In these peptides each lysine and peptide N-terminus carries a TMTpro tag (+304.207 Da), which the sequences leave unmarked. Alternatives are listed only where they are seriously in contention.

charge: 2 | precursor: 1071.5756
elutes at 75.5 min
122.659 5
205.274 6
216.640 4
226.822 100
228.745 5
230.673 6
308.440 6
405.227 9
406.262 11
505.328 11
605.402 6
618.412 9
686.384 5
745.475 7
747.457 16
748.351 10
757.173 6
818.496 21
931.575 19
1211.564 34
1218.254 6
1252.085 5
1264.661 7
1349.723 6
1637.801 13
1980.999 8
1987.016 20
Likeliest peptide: TVLEALPAASHPMDVMR 0.99
Modified residues: only the fixed ones
Elemental formula: C87[13C]7H157N23[15N]2O27S2
Error: +3.2 ppm
Precursor neutral mass: 2141.137 Da
Order taken from the database: P7-H11, P12-D14, V15-R17
What each peak is:
405.227  y(3)
748.351  y(6)
1211.564  y(11)
1637.801  y(15)
406.262  b(1)
505.328  b(2)
618.412  b(3)
747.457  b(4)
818.496  b(5)
931.575  b(6)

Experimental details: Proteins were proteolysed with trypsin. The spectra were recorded on Orbitrap Fusion Lumos.